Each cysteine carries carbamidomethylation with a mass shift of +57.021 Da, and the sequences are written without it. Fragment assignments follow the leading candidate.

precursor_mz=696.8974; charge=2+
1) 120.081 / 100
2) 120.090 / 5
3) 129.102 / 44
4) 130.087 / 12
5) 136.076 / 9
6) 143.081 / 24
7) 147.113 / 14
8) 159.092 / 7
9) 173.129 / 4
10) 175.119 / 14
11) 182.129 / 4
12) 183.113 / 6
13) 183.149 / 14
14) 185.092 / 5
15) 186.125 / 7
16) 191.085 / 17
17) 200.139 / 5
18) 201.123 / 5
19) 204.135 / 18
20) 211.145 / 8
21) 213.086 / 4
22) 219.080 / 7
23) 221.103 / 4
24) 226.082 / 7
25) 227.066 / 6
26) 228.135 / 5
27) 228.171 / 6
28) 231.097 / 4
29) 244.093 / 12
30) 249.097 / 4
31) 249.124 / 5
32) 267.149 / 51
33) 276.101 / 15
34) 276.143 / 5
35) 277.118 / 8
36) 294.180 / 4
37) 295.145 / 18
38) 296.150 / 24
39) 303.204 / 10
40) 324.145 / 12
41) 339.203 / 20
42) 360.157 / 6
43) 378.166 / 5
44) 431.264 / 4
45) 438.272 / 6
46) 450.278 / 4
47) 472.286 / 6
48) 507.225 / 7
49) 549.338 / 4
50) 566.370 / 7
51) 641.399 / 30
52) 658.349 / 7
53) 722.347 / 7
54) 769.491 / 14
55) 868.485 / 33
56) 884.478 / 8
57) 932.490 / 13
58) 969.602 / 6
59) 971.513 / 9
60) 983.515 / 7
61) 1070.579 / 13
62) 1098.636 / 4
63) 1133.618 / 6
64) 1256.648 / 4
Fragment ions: y1 +K (147.113), y2 +G (204.135), y3 +V (303.204), y4 +Q (431.264), y6 +PL (641.399), y7 +K (769.491), y9 +TV (969.602), y10 +E (1098.636), b2 +FF (295.145), y1-H2O (129.102), y1-NH3 (130.087), y2-H2O (186.125), b4-H2O (507.225), a2 (267.149), int PLQ (339.203), int FET-H2O (360.157), int FET (378.166), int PLQV (438.272), imm(F) (120.081)
Best hit: FFETVKPLQVGK
Assignment confidence: near certain
Chemical formula: C67H105N15O17
Monoisotopic mass: 1391.7813 Da
Mass error: -0.7 ppm
Bonds covered: 8 of 11
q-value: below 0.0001
Source protein: serine-type D-Ala-D-Ala carboxypeptidase (dacA, B4EV04)

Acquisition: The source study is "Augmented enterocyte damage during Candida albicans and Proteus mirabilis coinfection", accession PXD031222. Organisms in this study: Candida albicans and Proteus mirabilis HI4320. The sample: strain: HI4320; medium: KBM cell culture medium; treatment: none (unconditioned medium); time: 5 h. Proteolysis: trypsin. The peptides were measured on Q Exactive HF.